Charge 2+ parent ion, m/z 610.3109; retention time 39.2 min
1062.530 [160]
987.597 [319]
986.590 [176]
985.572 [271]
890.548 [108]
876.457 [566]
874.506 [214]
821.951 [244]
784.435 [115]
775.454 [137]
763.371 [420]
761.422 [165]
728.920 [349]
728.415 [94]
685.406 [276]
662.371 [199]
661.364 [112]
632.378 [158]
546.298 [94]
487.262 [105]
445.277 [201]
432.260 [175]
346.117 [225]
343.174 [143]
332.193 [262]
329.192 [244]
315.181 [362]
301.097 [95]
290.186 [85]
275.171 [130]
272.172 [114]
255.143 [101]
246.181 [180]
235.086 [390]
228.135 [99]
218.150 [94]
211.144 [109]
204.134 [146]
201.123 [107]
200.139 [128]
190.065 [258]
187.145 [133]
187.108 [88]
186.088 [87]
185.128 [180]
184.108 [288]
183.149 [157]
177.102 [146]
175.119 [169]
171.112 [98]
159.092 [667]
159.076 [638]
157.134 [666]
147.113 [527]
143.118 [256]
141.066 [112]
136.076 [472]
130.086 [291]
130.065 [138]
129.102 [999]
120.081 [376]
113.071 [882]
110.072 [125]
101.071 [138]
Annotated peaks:
101.071	immonium Q
129.102	y1-H2O
130.086	y1-NH3
147.113	y1
159.092	immonium W
190.065	a1
246.181	y2
346.117	b2
432.260	y3
632.378	y5
761.422	y6
874.506	y7
Likeliest peptide: [+57.0215]-C[+57.0215]QLESLWVK [medium]

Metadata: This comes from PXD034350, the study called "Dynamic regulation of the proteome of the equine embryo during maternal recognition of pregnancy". Sample from Equus caballus. Recorded for this sample: material: embryo (conceptus). Digestion was done with trypsin. Precursors were fragmented using HCD; instrument: Q Exactive HF.